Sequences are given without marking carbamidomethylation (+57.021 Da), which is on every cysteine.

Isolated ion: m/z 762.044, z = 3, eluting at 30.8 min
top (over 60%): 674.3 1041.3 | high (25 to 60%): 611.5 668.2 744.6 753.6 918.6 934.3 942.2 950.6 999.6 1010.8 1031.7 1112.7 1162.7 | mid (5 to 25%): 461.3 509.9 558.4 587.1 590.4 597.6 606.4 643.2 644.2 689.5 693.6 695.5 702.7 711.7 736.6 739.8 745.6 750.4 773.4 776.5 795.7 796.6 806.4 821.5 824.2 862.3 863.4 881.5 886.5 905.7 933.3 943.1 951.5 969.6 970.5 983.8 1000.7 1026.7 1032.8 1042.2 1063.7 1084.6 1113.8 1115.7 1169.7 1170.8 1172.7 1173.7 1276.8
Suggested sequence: SVGREDELLIGPHDAGYGVDGK 99%
Mods: none; Molecular formula: C98H154N28O35; Monoisotopic mass: 2283.1131 Da; Bonds covered: 12 of 21
Assigned peaks: y7 = 695.5, y9 = 881.5, y10^2 = 509.9, y11 = 1115.7, y11^2 = 558.4, y12 = 1172.7, y12^2 = 587.1, b7 = 773.4, b8 = 886.5, b9 = 999.6, b10 = 1112.7, b11 = 1169.7, b13^2 = 702.7, b15^2 = 795.7, b16^2 = 824.2, b17^2 = 905.7, b19^2 = 983.8, b20^2 = 1041.3, a10 = 1084.6, b18^2 or y18-18^2 = 934.3, b9 iso1 = 1000.7, b10 iso1 = 1113.8, b11 iso1 = 1170.8, y12 iso1 = 1173.7

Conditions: The biological material was derived from Trypanosoma brucei brucei TREU927. The proteins were cleaved with trypsin. The mass spectrometer was LTQ Orbitrap Elite. Fragment masses are of low resolution, good to about 0.5 m/z.